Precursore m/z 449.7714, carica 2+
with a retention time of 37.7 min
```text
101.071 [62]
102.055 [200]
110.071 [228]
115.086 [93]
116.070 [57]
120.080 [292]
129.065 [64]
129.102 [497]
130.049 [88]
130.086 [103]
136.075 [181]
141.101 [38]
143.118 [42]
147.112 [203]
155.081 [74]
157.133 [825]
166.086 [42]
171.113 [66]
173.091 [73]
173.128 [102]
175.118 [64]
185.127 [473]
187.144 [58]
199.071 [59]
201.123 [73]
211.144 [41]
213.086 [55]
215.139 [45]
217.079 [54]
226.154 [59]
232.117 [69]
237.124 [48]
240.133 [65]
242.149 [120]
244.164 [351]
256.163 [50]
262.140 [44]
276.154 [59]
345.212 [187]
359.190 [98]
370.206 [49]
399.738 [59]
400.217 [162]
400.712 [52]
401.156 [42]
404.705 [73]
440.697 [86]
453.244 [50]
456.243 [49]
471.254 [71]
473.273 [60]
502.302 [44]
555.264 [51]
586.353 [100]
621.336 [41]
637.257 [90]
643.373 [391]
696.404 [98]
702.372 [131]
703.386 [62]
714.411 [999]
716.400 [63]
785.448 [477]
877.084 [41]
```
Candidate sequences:
#1 LAAGLQTPK	very strong
Modified residues: none; Molecular formula: C40H71N11O12; Calculated mass: 897.5284 Da; Precursor error: -0.1 ppm; Share of listed intensity explained: 63%; Bond coverage: 8 of 8; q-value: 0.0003; Source protein: L,D-transpeptidase family protein (GXM18_26150, A0ABX6JH24); Precursor neutral mass: 897.528 Da
Peak identities: y7 714.411; a2 157.133; y1-H2O 129.102; y8 785.448; b2 185.127; y6 643.373; y2 244.164; y1 147.112; y3 345.212; int GLQT 400.217; int LQ 242.149; y1-NH3 130.086; y5 586.353; y7-H2O 696.404; int GL 171.113; int AG 129.065; immonium Q 101.071; y4 473.273; y2-H2O 226.154; b3 256.163; int AGLQ 370.206; y4-NH3 456.243; int GL-CO 143.118

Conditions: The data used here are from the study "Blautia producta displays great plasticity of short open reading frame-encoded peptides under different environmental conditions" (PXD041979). Taxonomy: Blautia producta ATCC 27340 = DSM 2950. Experimental condition: strain: DSM 2950; genome: CP039126; material: cells; time: exponential phase; medium: YCFA; extract: low-molecular-weight fraction, basic depletion (ACN/TEAB). The peptides come from proteins digested with trypsin. How were the ions fragmented? By HCD.